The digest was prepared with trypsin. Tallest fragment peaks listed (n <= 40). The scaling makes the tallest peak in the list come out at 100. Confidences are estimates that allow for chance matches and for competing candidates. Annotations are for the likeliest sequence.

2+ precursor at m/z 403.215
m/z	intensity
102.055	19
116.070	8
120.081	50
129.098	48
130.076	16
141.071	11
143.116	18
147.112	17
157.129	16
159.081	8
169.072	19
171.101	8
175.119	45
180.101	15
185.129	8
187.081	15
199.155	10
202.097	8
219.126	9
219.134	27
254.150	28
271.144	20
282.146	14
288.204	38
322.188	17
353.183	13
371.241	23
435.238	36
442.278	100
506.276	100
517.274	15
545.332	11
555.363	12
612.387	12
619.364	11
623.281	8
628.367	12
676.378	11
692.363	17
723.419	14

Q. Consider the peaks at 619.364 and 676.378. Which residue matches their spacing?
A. Subtraction gives 57.014, which matches the residue mass of glycine (G) (57.021).

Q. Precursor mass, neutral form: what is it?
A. 804.415 Da; that is (m/z − 1.00728) times 2.

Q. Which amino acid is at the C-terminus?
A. Arginine, written R.

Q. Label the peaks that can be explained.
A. 102.06 = a1; 175.12 = y1; 282.15 = b3-H2O; 288.20 = y2; 353.18 = b4-H2O; 371.24 = y3-CH4SO; 435.24 = y3; 442.28 = y4-CH4SO; 506.28 = y4; 555.36 = y5-CH4SO; 612.39 = y6-CH4SO; 619.36 = y5; 676.38 = y6

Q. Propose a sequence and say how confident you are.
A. EGIAM(+15.99)LR (firm)